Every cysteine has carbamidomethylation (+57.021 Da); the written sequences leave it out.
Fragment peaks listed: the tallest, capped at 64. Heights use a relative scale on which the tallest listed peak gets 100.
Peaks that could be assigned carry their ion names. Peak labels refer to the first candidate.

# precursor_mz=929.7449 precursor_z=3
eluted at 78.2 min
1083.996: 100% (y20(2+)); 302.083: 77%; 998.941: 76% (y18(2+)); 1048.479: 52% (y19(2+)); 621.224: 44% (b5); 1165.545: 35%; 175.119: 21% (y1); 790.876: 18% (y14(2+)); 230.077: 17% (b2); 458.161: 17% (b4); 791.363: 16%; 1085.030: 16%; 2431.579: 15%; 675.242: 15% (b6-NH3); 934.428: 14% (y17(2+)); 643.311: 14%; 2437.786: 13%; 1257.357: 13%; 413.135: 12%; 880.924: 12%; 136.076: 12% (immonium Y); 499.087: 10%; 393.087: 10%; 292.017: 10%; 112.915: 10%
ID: DNNNYAVETADNGSFREPAMMIGDR (confidence 0.90)
Mods: none
Chemical formula: C114H175N35O43S2
Calculated mass: 2786.2024 Da
Error: +3.7 ppm
Bonds covered: 8 of 24
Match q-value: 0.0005
Observed mass: 2786.213 Da
Residues whose order the peaks leave open: D1-N2, T9-D11, N12-D24

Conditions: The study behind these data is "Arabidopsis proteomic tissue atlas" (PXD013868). Organism of origin: Arabidopsis thaliana. Atlas of the proteome and phosphoproteome of 30 tissues of Arabidopsis thaliana Col-0, with protein complex profiling by size-exclusion chromatography in leaf, flower and root, and a seed protein chase experiment with cycloheximide or MG132 over 8 to 24 h. Each sample was deeply fractionated offline, so runs are fractions of samples. Proteins were digested with trypsin. Note that the data were acquired on Q Exactive HF with HCD fragmentation.